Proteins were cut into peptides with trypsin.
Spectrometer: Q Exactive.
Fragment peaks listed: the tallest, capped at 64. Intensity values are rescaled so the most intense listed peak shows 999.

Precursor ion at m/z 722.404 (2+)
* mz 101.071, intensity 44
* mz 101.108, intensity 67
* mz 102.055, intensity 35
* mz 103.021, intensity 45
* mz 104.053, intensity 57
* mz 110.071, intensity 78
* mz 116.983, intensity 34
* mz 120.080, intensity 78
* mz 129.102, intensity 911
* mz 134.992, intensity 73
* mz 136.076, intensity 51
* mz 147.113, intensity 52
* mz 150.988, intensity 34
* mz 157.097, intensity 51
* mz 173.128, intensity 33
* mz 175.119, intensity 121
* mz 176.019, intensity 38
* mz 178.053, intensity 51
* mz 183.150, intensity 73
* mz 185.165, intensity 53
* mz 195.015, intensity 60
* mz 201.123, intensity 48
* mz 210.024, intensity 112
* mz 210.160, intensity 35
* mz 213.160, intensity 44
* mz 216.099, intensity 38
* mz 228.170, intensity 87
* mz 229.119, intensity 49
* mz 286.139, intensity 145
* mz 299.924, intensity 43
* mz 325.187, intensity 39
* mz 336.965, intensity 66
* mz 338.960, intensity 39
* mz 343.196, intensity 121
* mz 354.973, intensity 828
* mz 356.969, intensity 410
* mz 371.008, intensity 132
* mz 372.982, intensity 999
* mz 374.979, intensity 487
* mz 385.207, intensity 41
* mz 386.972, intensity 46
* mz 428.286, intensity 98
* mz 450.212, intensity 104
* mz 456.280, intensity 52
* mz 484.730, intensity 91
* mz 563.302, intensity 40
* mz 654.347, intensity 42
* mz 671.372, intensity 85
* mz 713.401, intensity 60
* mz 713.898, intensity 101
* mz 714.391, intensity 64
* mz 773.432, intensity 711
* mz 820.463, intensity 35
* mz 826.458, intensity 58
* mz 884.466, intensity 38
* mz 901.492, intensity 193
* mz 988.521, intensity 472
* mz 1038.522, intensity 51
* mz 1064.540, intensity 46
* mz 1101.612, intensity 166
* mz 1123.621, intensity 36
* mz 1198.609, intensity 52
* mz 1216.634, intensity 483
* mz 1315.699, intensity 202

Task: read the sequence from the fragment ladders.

Given a precursor m/z of 722.404 and a charge of 2+, the neutral mass equals 1442.793 Da.

From a start of water plus a proton (19.018), the y ions read from the C-terminal end:
y1 175.119: +156.101 = R
y ion 450.212: +275.093 = a gap that may be M(+15.99) + Q (this step gives no order)
y ion 563.302: +113.090 = L/I
y ion 773.432: +210.130 = a gap that may be L/I + P (this step gives no order)
y ion 901.492: +128.060 = Q
y ion 988.521: +87.029 = S
y ion 1101.612: +113.091 = L/I
y ion 1216.634: +115.022 = D
y ion 1315.699: +99.065 = V
MH+ minus the last y ion: 128.10 = K

b series from the N-terminal end, starting value H+ (1.007):
b2 228.170: +227.163 = a gap that may be K + V (this step gives no order)
b3 343.196: +115.026 = D
b4 456.280: +113.084 = L/I
b6 671.372: +215.092 = a gap that may be N + T, or Q + S (this step gives no order)

Together the steps give KVDLSQ<210.130>L<275.093>R, with each open stretch written as its mass. I and L are not distinguished.

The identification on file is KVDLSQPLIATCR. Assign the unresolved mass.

210.130: PL, 210.137 by calculation
275.093: ATC, 275.094 by calculation
Total: 1442.792 Da calculated, 1442.793 Da from the precursor.

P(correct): 99%
Assigned peaks:
175.12 → y1 +R
450.21 → y4 +ATC
563.30 → y5 +I
773.43 → y7 +PL
901.49 → y8 +Q
988.52 → y9 +S
1101.61 → y10 +L
1216.63 → y11 +D
1315.70 → y12 +V
228.17 → b2 +KV
343.20 → b3 +D
456.28 → b4 +L
671.37 → b6 +SQ
884.47 → y8-17
210.16 → b2-18
325.19 → b3-18
654.35 → b6-17
101.11 → a1
428.29 → a4
713.40 → parent-18(2+)
101.07 → imm Q
713.90 → parent-18(2+) 13C